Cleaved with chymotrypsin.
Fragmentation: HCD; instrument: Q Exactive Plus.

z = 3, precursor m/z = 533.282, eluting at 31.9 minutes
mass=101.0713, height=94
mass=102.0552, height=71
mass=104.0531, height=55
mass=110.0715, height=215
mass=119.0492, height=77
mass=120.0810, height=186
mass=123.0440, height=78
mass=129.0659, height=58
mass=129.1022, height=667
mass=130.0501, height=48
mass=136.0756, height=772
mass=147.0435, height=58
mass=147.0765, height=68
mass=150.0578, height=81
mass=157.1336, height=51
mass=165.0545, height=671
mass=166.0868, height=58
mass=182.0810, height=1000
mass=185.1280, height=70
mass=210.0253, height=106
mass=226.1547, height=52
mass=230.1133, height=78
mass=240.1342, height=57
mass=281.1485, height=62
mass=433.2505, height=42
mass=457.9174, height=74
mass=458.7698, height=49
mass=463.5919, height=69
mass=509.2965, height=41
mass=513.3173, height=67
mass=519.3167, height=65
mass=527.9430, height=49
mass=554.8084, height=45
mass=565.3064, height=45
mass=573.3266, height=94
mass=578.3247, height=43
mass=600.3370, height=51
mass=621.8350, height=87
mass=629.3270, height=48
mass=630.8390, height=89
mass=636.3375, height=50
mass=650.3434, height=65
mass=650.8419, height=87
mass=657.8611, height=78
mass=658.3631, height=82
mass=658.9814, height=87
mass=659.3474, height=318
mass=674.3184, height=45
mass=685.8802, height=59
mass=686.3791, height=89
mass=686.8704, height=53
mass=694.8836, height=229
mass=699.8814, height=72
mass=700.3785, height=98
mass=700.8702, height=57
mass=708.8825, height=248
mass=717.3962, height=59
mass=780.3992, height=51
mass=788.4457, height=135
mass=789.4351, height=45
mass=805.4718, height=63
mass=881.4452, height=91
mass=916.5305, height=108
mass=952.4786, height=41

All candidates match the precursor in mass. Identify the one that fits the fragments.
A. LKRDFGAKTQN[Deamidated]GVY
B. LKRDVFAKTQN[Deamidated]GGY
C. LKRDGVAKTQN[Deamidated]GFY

Which one? A, LKRDFGAKTQN[Deamidated]GVY.

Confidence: 98%
Ions assigned: y1 182.0810, y2 281.1485, y8 881.4452, b4 513.3173, b6 717.3962, b7 788.4457, b8 916.5305, b8++ 458.7698, b9++ 509.2965, b10++ 573.3266, b11++ 630.8390, b12++ 659.3474, b13++ 708.8825, b6-NH3 700.3785, b11-H2O++ 621.8350, b12-H2O++ 650.3434, b12-NH3++ 650.8419, b13-H2O++ 699.8814, internal GA 129.0659, internal TQ 230.1133, immonium Q 101.0713, immonium F 120.0810, immonium Y 136.0756